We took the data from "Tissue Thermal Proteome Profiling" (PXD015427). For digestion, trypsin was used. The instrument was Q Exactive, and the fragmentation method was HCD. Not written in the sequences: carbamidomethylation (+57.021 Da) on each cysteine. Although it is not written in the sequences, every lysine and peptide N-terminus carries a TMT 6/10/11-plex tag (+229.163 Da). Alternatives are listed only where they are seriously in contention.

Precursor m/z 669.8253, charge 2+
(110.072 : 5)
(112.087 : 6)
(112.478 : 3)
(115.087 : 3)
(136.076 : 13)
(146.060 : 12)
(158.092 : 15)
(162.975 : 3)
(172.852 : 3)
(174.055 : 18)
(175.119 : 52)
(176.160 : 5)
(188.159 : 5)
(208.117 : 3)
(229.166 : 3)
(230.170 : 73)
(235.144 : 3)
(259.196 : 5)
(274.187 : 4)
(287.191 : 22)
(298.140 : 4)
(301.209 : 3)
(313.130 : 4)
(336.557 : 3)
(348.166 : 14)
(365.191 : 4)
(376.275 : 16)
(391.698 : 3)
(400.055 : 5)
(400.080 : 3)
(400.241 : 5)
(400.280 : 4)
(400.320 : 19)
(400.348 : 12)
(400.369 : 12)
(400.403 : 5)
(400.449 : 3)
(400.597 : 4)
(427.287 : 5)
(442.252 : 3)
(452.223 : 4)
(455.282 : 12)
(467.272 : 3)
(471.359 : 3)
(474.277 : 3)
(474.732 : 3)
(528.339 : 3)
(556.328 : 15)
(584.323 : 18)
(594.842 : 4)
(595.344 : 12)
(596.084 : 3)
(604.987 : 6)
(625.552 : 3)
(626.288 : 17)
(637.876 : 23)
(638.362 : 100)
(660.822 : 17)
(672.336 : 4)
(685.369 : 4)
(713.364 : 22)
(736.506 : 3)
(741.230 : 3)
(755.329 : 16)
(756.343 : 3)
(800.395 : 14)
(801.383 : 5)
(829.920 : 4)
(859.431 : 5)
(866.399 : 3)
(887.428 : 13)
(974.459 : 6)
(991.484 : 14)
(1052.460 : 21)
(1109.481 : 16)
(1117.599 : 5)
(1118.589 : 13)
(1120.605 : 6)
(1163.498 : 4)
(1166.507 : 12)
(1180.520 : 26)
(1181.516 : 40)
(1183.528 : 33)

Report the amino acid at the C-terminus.
That is arginine (R).

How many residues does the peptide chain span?
10 residues in total.

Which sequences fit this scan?
GPAEESSSW[Trp->Kynurenin]R
ID confidence: 90%

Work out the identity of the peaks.
112.09 = imm R-NH3 | 158.09 = y(1)-NH3+ | 175.12 = y(1)+ | 230.17 = intact tag | 259.20 = a(1)+ | 287.19 = b(1)+ | 298.14 = internal PAE | 348.17 = y(2)-NH3+ | 365.19 = y(2)+ | 427.29 = a(3)+ | 452.22 = y(3)+ | 455.28 = b(3)+ | 556.33 = a(4)+ | 584.32 = b(4)+ | 626.29 = y(5)+ | 660.82 = precursor-H2O++ | 685.37 = a(5)+ | 713.36 = b(5)+ | 755.33 = y(6)+ | 800.40 = b(6)+ | 859.43 = a(7)+ | 887.43 = b(7)+ | 974.46 = b(8)+ | 1052.46 = y(9)+

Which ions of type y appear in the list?
y1, y2, y3, y5, y6 and y9.

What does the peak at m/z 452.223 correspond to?
It is y(3)+ at m/z 452.223: the last 3 residues (SWR), charge 1+.

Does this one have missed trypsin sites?
None were missed.

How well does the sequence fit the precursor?
From the calculated m/z, 669.8280, an error of -4.0 ppm follows.